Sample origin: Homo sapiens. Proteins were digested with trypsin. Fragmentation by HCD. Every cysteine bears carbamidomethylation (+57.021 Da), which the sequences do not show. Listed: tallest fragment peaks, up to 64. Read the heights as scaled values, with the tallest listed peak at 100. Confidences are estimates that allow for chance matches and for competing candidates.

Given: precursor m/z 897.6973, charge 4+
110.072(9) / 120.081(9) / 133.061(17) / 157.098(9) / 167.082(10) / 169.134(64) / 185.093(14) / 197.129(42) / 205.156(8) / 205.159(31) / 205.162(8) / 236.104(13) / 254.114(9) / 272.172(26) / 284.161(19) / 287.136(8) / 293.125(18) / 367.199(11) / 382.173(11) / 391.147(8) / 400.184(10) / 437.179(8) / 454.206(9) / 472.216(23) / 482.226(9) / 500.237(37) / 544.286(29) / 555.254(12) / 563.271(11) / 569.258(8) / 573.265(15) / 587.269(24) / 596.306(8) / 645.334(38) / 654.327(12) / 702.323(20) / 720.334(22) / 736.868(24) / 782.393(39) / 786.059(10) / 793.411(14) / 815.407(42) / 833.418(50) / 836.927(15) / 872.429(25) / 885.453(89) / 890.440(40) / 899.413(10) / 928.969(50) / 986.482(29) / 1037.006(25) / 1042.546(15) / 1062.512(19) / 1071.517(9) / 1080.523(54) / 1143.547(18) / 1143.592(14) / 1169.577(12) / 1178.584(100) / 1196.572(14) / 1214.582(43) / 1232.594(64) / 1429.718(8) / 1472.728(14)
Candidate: AGSAGQTFLGPSSAPVSTDSPSLGGSQTLFHTSGQPR
Match probability: 99%
Mods: none; Formula: C153H239N45O55; Error: +8.7 ppm; Intensity explained: 84%; Cleavages seen: 21 of 36; Protein: Mastermind-like protein 1 (MAML1, Q92585); Location: 319-355
Fragment assignments: y2 at 272.172, y5 at 544.286, y6 at 645.334, y7 at 782.393, y9 at 1042.546, y10 at 1143.592, y14 at 1472.728, y14²⁺ at 736.868, y15²⁺ at 793.411, y16²⁺ at 836.927, y17²⁺ at 885.453, y18²⁺ at 928.969, y19²⁺ at 986.482, y20²⁺ at 1037.006, y21²⁺ at 1080.523, y23²⁺ at 1178.584, y23³⁺ at 786.059, b4 at 287.136, b6 at 472.216, b7 at 573.265, b8 at 720.334, b9 at 833.418, b10 at 890.440, b14 at 1232.594, y21-H2O²⁺ at 1071.517, y23-H2O²⁺ at 1169.577, b6-H2O at 454.206, b7-H2O at 555.254, b8-H2O at 702.323, b9-H2O at 815.407, b10-H2O at 872.429, b13-H2O at 1143.547, b14-H2O at 1214.582, internal PS-CO at 157.098, internal PS-H2O at 167.082, internal PV-CO at 169.134, internal PS at 185.093, internal PV at 197.129, internal PVS at 284.161, internal STDS at 391.147, internal PVSTD at 500.237, internal PVSTDS at 587.269, imm. H at 110.072, imm. F at 120.081